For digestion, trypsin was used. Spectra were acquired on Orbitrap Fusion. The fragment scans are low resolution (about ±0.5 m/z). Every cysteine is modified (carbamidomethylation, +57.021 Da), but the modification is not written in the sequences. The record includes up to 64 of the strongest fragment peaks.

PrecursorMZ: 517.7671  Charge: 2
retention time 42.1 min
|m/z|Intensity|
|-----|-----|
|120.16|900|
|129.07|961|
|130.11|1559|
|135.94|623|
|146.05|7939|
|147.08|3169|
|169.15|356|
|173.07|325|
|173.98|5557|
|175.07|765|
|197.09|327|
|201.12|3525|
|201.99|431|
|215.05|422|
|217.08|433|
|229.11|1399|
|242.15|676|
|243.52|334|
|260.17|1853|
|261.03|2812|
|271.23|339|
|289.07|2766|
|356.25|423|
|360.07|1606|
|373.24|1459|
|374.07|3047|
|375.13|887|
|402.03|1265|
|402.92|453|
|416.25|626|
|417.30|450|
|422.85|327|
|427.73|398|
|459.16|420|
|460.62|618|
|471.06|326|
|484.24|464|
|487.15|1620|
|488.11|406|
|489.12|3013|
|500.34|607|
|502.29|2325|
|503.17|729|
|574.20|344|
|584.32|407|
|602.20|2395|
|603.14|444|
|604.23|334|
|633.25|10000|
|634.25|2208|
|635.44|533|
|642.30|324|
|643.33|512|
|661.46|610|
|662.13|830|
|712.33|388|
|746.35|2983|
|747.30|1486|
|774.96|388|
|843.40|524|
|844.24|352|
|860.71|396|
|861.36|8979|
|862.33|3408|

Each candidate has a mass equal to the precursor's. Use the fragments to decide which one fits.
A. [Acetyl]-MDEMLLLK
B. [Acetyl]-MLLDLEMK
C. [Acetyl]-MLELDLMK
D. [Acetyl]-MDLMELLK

[Acetyl]-MDLMELLK, listed as D.

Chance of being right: 99%
Fragment annotation: 147.08 = y1; 260.17 = y2; 373.24 = y3; 502.29 = y4; 633.25 = y5; 746.35 = y6; 861.36 = y7; 173.98 = b1; 289.07 = b2; 402.03 = b3; 662.13 = b5; 129.07 = y1-H2O; 130.11 = y1-NH3; 242.15 = y2-H2O; 356.25 = y3-NH3; 484.24 = y4-H2O; 843.40 = y7-H2O; 146.05 = a1; 261.03 = a2; 374.07 = a3; 402.92 = b3 iso1; 503.17 = y4 iso1; 634.25 = y5 iso1; 747.30 = y6 iso1; 844.24 = y7-H2O iso1; 862.33 = y7 iso1